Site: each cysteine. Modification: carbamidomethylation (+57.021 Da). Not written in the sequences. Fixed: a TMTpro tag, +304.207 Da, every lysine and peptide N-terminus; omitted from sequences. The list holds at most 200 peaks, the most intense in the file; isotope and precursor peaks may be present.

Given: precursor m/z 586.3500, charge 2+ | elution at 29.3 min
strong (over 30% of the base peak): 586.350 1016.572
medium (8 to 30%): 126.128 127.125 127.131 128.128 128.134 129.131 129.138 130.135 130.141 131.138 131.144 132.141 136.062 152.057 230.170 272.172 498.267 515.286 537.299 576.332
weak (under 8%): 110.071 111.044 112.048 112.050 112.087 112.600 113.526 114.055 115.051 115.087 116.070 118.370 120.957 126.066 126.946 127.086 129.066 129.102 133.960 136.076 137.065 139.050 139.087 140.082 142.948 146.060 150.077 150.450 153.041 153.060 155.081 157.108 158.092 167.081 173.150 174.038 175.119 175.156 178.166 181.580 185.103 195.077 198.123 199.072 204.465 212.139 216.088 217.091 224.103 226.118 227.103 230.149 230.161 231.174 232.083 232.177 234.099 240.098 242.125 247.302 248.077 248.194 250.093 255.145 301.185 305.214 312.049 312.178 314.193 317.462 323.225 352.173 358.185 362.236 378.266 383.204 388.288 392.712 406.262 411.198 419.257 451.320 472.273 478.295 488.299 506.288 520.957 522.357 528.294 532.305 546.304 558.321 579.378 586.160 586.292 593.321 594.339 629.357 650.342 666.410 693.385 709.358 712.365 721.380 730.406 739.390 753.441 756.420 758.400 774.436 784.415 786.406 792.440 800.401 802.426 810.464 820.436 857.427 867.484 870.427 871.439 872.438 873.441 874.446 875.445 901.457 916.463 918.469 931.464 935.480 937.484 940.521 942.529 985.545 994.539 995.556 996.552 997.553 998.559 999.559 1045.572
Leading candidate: GGSSGAK
Confidence: 0.90
Competing matches: none
Elemental formula: C37[13C]14H88N10[15N]4O16; Intensity explained: 53%; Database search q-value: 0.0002; Source protein: Large ribosomal subunit protein uL14 (Rpl23, P62830); Position in protein: 7-13; Taxon: Mus musculus; Precursor neutral mass: 1170.685 Da; Residues whose order the peaks leave open: none
Labelled peaks: {"126.128": "tag reporter", "127.125": "tag reporter", "127.131": "tag reporter", "128.128": "tag reporter", "128.134": "tag reporter", "129.131": "tag reporter", "129.138": "tag reporter", "130.135": "tag reporter", "130.141": "tag reporter", "131.138": "tag reporter", "131.144": "tag reporter", "132.141": "tag reporter", "305.214": "cleaved tag", "362.236": "b1", "419.257": "b2", "451.320": "y1", "478.295": "a3", "506.288": "b3", "522.357": "y2", "579.378": "y3", "586.350": "prec(2+)", "593.321": "b4", "650.342": "b5", "666.410": "y4", "693.385": "a6", "721.380": "b6", "753.441": "y5", "810.464": "y6"}

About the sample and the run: Sample origin: Mus musculus. Recorded for this sample: material: chondrocytes; extract: phosphopeptide enriched (Fe-NTA); fraction: 06. Digestion was done with trypsin. Instrument used: Orbitrap Fusion Lumos.